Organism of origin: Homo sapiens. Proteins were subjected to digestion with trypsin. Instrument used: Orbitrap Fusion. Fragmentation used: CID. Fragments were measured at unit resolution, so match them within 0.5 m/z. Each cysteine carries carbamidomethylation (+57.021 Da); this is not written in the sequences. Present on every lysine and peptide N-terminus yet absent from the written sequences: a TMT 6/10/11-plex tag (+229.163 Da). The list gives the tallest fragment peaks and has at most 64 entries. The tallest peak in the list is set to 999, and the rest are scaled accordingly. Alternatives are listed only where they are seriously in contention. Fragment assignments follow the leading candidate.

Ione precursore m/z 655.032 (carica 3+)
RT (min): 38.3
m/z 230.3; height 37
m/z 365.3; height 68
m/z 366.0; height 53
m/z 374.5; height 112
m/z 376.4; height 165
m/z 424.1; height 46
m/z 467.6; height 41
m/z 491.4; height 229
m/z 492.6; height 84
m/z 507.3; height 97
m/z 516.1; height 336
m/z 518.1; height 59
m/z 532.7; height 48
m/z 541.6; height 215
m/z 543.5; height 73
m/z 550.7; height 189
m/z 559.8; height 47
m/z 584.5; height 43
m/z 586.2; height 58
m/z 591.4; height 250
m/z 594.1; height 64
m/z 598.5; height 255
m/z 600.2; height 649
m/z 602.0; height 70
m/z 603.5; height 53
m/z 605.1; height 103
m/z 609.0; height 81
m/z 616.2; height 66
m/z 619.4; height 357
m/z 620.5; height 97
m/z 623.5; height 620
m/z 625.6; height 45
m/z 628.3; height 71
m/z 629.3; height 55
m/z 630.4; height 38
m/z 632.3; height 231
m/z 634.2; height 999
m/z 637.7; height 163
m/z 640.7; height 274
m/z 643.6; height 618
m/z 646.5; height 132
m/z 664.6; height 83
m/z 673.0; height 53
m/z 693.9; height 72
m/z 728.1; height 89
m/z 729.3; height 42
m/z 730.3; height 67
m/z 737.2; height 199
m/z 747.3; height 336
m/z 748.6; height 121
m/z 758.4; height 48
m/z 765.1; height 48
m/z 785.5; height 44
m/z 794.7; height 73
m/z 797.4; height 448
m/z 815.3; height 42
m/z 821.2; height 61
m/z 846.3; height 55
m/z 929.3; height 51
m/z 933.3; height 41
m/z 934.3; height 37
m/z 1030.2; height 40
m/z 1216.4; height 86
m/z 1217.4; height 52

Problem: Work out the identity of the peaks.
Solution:
y4++	374.5
y1	376.4
y2	491.4
b8++	516.1
y7++	518.1
b3	543.5
b10-H2O++	600.2
y9++	603.5
b10++	609.0
y3	619.4
y3 iso1	620.5
b11++	673.0
b12-H2O++	728.1
b12++	737.2
y4	747.3
b5	758.4
b13-H2O++	785.5
b13++	794.7
b6-H2O	797.4

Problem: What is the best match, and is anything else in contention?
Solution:
* LTVSQGNTSVQQDK | 99%

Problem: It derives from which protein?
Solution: Kinesin-like protein KIF21A (KIF21A, Q7Z4S6), residues 1290 to 1303.

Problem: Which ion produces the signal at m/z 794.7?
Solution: Assignment for m/z 794.7: b13++, i.e. the first 13 residues (LTVSQGNTSVQQD), charge 2+.

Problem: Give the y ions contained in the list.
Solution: y1, y2, y3, y4, y7 and y9.

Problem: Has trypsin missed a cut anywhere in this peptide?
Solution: No.